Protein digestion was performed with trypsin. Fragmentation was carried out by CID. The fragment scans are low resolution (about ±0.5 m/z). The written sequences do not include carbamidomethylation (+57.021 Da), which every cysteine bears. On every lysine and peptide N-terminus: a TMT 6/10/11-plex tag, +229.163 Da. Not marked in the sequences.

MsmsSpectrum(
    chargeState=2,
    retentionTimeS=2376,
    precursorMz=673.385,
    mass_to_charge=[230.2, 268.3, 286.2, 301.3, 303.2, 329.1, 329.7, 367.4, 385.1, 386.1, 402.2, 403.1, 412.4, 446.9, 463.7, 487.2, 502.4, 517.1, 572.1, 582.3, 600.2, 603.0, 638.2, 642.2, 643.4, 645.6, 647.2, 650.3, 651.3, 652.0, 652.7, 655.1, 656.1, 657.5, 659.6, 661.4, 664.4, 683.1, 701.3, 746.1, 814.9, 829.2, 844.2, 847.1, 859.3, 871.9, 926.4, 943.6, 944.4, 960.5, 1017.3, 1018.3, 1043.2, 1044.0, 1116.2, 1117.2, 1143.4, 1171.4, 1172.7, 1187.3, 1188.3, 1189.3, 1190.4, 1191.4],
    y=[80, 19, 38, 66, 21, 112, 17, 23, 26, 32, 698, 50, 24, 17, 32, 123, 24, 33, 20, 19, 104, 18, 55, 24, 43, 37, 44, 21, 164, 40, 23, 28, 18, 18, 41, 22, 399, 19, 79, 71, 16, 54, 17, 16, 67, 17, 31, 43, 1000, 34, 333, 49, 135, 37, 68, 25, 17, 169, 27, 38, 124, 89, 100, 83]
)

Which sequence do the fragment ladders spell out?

At charge 2+, a precursor m/z of 673.385 gives a neutral mass of 1344.755 Da.

In the y series, reading runs from the C-terminus and begins at water plus a proton (19.018):
y2 303.2: +284.2 = tentatively F + H, or H + M(+15.99), or Q + R, order unknown
y3 402.2: +99.0 = V
y4 517.1: +114.9 = D
y6 746.1: +229.0 = tentatively D + N, or Q + T, order unknown
y7 859.3: +113.2 = L/I
y8 960.5: +101.2 = T
y9 1017.3: +56.8 = G
What is left from the last y ion to MH+: 328.5 = V with the terminal +229.16

b ladder (N-terminus first), start = proton (1.007):
b1 329.1: +328.1 = V with the terminal +229.16
b2 386.1: +57.0 = G
b3 487.2: +101.1 = T
b4 600.2: +113.0 = L/I
b5 701.3: +101.1 = T
b6 829.2: +127.9 = Q
b7 944.4: +115.2 = D
b8 1043.2: +98.8 = V
b9 1171.4: +128.2 = Q
The gap from the last b ion to the whole peptide (MH+, less water) is 156.4, which corresponds to R

The peptide comes out as VGTLTQDVQR, calculated mass 1344.756 Da. Telling L from I takes more than these masses.

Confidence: secure
Peaks accounted for: 944.4 b_7 | 402.2 y_3 | 664.4 precursor-H2O^2 | 1017.3 y_9 | 1171.4 b_9 | 1043.2 b_8 | 487.2 b_3 | 329.1 b_1 | 600.2 b_4 | 701.3 b_5 | 746.1 y_6 | 859.3 y_7 | 829.2 b_6 | 403.1 y_3 M+1 | 1018.3 y_9 M+1 | 1044.0 b_8 M+1 | 960.5 y_8 | 517.1 y_4 | 386.1 b_2 | 926.4 b_7-H2O | 385.1 y_3-NH3 | 303.2 y_2